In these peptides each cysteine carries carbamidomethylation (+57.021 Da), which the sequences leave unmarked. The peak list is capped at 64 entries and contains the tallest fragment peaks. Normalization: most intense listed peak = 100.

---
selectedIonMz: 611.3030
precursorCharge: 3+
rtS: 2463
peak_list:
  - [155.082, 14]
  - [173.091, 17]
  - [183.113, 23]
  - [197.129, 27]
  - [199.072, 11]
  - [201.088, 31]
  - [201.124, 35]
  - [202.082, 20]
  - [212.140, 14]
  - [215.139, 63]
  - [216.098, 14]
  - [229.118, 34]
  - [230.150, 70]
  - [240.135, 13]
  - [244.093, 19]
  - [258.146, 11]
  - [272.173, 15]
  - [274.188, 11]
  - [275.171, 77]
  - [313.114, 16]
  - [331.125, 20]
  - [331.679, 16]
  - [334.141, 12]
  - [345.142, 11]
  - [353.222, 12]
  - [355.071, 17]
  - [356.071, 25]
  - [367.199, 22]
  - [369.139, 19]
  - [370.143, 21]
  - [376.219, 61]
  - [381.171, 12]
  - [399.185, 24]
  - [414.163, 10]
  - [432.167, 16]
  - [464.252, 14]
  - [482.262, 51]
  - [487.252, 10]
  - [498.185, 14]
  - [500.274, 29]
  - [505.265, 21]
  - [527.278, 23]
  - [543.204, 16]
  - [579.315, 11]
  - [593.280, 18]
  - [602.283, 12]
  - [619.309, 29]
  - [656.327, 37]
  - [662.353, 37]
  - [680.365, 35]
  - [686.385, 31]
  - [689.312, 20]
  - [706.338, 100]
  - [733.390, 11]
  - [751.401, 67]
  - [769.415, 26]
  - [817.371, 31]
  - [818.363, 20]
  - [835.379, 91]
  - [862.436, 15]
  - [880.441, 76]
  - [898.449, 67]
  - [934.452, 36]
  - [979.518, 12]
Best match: EIKEPTAEVESNETKQ
ID confidence: 99%
PTMs: none
Elemental formula: C76H126N20O32
Share of listed intensity explained: 72%
Bond coverage: 9 of 15
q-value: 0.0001
From protein: Heat shock protein hsp20.1 (Hsp20.1, Q5R1P6)
Residues the ladder does not order: E1-E4, P5-A7, K15-Q16
Matched peaks:
| m/z | ion |
|---|---|
| 275.171 | y2+ |
| 376.219 | y3+ |
| 505.265 | y4+ |
| 619.309 | y5+ |
| 706.338 | y6+ |
| 835.379 | y7+ |
| 934.452 | y8+ |
| 500.274 | b4+ |
| 769.415 | b7+ |
| 898.449 | b8+ |
| 258.146 | y2-NH3+ |
| 487.252 | y4-H2O+ |
| 602.283 | y5-NH3+ |
| 689.312 | y6-NH3+ |
| 817.371 | y7-H2O+ |
| 818.363 | y7-NH3+ |
| 353.222 | b3-H2O+ |
| 482.262 | b4-H2O+ |
| 579.315 | b5-H2O+ |
| 680.365 | b6-H2O+ |
| 751.401 | b7-H2O+ |
| 880.441 | b8-H2O+ |
| 979.518 | b9-H2O+ |
| 215.139 | a2+ |
| 155.082 | internal TA-H2O |
| 173.091 | internal TA |
| 201.088 | internal AE |
| 201.124 | internal EV-CO |
| 202.082 | internal SN |
| 212.140 | internal TK-H2O |
| 216.098 | internal NE-CO |
| 229.118 | internal EV |
| 230.150 | internal TK |
| 244.093 | internal NE |
| 313.114 | internal ESN-H2O |
| 331.125 | internal ESN |
| 345.142 | internal NET |

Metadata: The biological material was derived from Bombyx mori. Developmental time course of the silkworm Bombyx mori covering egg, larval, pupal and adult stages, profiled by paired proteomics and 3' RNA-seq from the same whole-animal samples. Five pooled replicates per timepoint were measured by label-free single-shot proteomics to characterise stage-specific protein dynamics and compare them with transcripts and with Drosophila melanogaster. Sample details: material: whole animal; time: egg, freshly laid (white); stage: egg. Protease for the digest: trypsin. Fragmentation by HCD; spectra measured on Orbitrap Exploris 480.